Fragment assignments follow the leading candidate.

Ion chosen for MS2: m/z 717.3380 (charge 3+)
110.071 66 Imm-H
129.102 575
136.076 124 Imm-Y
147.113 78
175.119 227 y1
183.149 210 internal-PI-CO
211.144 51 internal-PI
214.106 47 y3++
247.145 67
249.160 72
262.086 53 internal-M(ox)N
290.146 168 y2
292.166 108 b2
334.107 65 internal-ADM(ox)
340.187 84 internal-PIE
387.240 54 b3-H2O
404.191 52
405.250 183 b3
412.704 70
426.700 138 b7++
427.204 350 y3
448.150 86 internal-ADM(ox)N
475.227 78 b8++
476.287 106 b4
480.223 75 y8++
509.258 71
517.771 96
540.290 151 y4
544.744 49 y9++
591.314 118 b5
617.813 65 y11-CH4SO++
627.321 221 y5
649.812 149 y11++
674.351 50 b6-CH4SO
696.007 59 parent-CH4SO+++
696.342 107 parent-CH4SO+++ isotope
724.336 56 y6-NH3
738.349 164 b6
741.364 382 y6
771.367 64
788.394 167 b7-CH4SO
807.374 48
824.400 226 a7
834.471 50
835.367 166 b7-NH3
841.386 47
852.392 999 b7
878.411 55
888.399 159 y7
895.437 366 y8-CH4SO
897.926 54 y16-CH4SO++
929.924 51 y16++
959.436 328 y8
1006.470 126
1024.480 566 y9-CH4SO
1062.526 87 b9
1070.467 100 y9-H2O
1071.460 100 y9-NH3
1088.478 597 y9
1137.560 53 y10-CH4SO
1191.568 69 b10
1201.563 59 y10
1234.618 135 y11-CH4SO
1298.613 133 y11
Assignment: KYIADM(ox)NPIEAM(ox)NSIHDR
Match confidence: 0.99
Modified residues: oxidation on M6 and oxidation on M12 | Formula: C90H144N26O31S2 | Precursor mass error: -0.5 ppm | Explained intensity: 85% | Bonds covered: 16 of 17 | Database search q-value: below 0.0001 | Protein match: Transcription termination factor Rho (rho, A0A2D3LNI0) | Residues: 646-663 | Observed mass: 2148.992 Da

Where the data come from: Sample from Prevotella intermedia ATCC 25611 = DSM 20706. Conditions of this sample: strain: ATCC 25611; medium: brain-heart infusion and tryptic soy broth with hemin, vitamin K and cysteine; time: 24 h growth. Enzymatic digestion was performed using trypsin. For these measurements the instrument was Orbitrap Fusion Lumos.